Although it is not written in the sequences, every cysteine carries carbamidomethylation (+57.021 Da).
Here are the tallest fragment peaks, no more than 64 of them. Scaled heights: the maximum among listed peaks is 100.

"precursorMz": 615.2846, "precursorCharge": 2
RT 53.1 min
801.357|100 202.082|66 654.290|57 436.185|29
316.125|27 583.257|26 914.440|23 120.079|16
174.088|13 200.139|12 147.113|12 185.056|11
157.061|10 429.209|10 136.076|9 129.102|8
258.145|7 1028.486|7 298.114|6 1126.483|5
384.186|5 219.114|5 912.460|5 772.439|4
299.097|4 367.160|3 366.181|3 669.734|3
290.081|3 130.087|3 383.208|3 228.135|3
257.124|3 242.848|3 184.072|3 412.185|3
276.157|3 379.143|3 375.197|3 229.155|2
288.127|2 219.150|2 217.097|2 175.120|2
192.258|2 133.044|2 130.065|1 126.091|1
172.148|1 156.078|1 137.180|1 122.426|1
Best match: NSNIFAFCEK
Estimated probability: 99%
Modifications: only the fixed ones; Precursor error: -0.0 ppm; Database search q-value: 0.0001; Observed mass: 1228.555 Da; Order not fixed by the main ion series: N1-S2
Peak identities: [(147.11, "y1+ +K"), (276.16, "y2+ +E"), (436.19, "y3+ +C"), (583.26, "y4+ +F"), (654.29, "y5+ +A"), (801.36, "y6+ +F"), (914.44, "y7+ +I"), (1028.49, "y8+ +N"), (202.08, "b2+ +NS"), (316.13, "b3+ +N"), (429.21, "b4+ +I"), (129.10, "y1-H2O+"), (130.09, "y1-NH3+"), (258.15, "y2-H2O+"), (184.07, "b2-H2O+"), (185.06, "b2-NH3+"), (298.11, "b3-H2O+"), (299.10, "b3-NH3+"), (412.19, "b4-NH3+"), (174.09, "a2+"), (288.13, "a3+"), (200.14, "int NI-CO"), (219.11, "int FA"), (228.14, "int NI"), (290.08, "int CE"), (366.18, "int FAF"), (379.14, "int AFC"), (120.08, "Imm-F"), (133.04, "Imm-C(cam)")]

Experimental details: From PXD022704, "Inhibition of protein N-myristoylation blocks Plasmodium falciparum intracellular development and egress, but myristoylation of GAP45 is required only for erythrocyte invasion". Taxon: Plasmodium falciparum 3D7. Conditions of this sample: strain: 3D7; material: schizont-stage parasites (saponin-lysed infected erythrocytes); treatment: vehicle (DMSO); time: 11 hours labelling, 34 to 45 hours post-invasion; medium: RPMI 1640 with Albumax II; extract: YnMyr-labelled proteins, neutravidin enriched. Enzyme used for proteolysis: trypsin. Mass spectrometer used: Q Exactive.